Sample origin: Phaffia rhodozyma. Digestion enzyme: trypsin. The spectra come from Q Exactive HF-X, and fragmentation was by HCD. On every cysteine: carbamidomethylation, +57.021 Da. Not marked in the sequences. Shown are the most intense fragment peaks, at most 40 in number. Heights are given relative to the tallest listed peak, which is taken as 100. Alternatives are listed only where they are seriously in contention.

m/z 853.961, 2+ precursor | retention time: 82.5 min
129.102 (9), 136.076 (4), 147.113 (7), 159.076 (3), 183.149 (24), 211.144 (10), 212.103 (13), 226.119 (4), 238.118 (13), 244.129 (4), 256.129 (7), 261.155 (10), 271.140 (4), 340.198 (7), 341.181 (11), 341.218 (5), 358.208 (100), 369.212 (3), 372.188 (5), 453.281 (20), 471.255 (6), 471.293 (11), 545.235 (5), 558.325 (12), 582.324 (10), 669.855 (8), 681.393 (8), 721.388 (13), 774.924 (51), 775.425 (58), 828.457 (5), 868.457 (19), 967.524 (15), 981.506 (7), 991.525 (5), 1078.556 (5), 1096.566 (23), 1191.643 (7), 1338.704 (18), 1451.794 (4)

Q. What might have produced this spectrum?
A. ASPIK(gg)EVFYSLPNK
Chance of being right: 99%
Alternative assignments: none in contention

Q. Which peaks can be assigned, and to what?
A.
m/z 147.113: y1
m/z 261.155: y2
m/z 358.208: y3
m/z 471.293: y4
m/z 558.325: y5
m/z 721.388: y6
m/z 868.457: y7
m/z 967.524: y8
m/z 1096.566: y9
m/z 1338.704: y10
m/z 669.855: y10^2
m/z 1451.794: y11
m/z 774.924: y12^2
m/z 159.076: b2
m/z 256.129: b3
m/z 369.212: b4
m/z 129.102: y1-H2O
m/z 244.129: y2-NH3
m/z 340.198: y3-H2O
m/z 341.181: y3-NH3
m/z 453.281: y4-H2O
m/z 1078.556: y9-H2O
m/z 238.118: b3-H2O
m/z 341.218: a4
m/z 183.149: internal PI-CO
m/z 211.144: internal PI
m/z 212.103: internal PN
m/z 372.188: internal K(gg)E
m/z 471.255: internal K(gg)EV
m/z 582.324: internal PIK(gg)E
m/z 681.393: internal PIK(gg)EV
m/z 828.457: internal PIK(gg)EVF
m/z 136.076: immonium Y
m/z 775.425: y12^2 13C

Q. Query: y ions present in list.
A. y1, y2, y3, y4, y5, y6, y7, y8, y9, y10, y11 and y12.

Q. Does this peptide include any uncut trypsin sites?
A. Zero.